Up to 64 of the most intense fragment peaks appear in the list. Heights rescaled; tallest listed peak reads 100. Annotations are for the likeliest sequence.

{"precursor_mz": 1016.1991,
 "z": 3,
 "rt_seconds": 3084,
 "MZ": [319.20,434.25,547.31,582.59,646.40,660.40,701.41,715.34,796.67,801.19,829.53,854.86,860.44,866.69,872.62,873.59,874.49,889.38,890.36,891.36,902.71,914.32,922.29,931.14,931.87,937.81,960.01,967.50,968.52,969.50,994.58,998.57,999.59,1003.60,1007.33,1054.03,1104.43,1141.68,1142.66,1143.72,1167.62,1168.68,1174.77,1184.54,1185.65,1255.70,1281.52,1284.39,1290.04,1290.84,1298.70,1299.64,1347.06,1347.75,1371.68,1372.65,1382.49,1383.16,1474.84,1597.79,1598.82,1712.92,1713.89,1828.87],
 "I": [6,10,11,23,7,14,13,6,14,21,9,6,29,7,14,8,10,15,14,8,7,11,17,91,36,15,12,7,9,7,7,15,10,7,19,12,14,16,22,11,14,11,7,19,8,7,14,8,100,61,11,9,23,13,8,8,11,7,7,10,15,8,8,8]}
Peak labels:
- 1290.04: y23(2+)
- 860.44: y23(3+)
- 1347.06: y24(2+)
- 582.59: y10(2+)
- 801.19: y14(2+)
- 1184.54: y21(2+)
- 937.81: y17(2+)
- 1104.43: y20(2+)
- 701.41: y6
- 1054.03: y19(2+)
- 1298.70: b13-17
- 1382.49: y25(2+)
- 1299.64: b13-17 M+1
- 866.69: y15(2+)
- 646.40: y11(2+)
Best candidate: GIIANPNC[Carbamidomethyl]TTMAAMPVLKPLHDEAGLRR (90%)
Mods: carbamidomethylation on C8
Chemical formula: C130H220N40O38S3
Monoisotopic mass: 3045.5674 Da
Explained intensity: 32%
Protein's organism: Cutibacterium granulosum

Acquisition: The specimen is from Cutibacterium granulosum DSM 20700. Protease used: trypsin. Run on Orbitrap Fusion Lumos, fragmented with CID. Low-resolution MS/MS; allow 0.5 m/z on fragment masses.